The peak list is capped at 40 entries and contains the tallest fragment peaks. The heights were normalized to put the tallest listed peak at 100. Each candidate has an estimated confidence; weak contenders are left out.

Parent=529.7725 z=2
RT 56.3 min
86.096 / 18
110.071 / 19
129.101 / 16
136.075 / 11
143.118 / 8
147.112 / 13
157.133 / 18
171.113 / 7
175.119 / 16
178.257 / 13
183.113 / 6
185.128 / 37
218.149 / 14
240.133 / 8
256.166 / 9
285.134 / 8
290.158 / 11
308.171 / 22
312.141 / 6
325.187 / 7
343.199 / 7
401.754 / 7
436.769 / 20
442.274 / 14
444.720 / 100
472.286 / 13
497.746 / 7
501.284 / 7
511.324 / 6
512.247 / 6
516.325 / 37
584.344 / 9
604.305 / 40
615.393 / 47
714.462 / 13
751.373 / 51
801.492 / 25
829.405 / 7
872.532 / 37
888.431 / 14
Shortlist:
#1 AVHFSEGGVR: probable, 90%
Matched intensity: 39%
Backbone bonds with an ion: 4 of 9
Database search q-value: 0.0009
Measured neutral mass: 1057.530 Da
Residues whose order the peaks leave open: A1-V2, S5-V9
Peak assignments:
444.72,y8++
751.37,y7
604.31,y6
308.17,b3
110.07,immonium H
175.12,y1
888.43,y8
290.16,b3-H2O
143.12,a2
171.11,b2

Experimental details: Conditions of this sample: organism: Saccharomyces cerevisiae. Enzymatic digestion was performed using trypsin. Precursors were fragmented using HCD.